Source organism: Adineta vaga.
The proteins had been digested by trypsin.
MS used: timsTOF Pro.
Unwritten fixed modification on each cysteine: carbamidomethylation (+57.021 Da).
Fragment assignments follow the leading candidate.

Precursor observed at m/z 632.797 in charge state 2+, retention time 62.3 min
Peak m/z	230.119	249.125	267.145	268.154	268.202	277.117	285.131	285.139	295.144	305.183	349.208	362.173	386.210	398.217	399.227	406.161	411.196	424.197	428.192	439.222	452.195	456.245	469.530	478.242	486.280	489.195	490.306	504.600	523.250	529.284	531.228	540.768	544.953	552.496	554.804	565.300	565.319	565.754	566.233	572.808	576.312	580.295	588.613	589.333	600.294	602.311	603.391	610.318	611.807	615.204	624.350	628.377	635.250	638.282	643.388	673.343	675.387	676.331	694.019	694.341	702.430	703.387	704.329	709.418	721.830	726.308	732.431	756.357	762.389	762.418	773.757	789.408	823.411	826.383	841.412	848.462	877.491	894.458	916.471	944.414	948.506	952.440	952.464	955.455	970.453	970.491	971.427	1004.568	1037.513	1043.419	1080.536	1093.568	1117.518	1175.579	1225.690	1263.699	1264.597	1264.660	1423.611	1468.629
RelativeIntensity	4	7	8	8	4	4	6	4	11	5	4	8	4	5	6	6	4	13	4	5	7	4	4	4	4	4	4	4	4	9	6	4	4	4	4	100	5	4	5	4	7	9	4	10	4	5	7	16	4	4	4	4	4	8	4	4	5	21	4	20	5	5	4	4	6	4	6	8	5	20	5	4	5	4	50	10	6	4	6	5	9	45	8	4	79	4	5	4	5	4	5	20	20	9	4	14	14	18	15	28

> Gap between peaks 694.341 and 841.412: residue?
Delta = 147.071; match: phenylalanine (F) (residue mass 147.068).

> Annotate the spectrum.
y3 305.18
y5 565.30
y6 694.34
y7 841.41
y8 970.45
y9 1117.52
b2 295.14
y6-H2O 676.33
y7-H2O 823.41
y8-H2O 952.44
a2 267.15
parent 1264.60
internal PYT 362.17
internal EFE 406.16

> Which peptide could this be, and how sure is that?
FFEFEPYTGK (0.99)

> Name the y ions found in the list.
y3, y5, y6, y7, y8 and y9.

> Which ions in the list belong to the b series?
b2.

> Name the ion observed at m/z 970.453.
Assignment for m/z 970.453: y8, i.e. the last 8 residues (EFEPYTGK), charge 1+.

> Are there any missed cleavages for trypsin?
None.